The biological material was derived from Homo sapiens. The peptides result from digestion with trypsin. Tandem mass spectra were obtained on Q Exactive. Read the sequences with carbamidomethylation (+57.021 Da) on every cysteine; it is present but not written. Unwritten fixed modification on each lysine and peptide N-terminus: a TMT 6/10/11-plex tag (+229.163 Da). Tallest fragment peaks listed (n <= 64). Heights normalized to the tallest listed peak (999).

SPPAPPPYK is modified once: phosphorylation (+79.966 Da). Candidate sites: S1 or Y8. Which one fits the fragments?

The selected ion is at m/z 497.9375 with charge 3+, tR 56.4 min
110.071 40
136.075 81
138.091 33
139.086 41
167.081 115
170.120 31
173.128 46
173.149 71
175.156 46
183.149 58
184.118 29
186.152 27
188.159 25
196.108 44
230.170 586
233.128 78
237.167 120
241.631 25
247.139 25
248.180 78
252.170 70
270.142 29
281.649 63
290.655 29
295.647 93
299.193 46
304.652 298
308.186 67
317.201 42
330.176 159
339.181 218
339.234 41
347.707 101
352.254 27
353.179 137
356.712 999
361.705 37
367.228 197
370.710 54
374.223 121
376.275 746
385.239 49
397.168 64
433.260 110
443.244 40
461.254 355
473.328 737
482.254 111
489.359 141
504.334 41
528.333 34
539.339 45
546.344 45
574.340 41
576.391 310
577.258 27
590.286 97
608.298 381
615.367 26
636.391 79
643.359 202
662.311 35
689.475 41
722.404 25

Ion evidence (y4²⁺ at 367.228, b1 at 397.168 and y3 at 636.391) fits S1, not Y8. Result: site S1, S(+79.97)PPAPPPYK.

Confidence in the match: 99%
Ions assigned:
376.275: y1
539.339: y2
636.391: y3
367.228: y4²⁺
397.168: b1
662.311: b4
136.075: imm Y
230.170: cleaved tag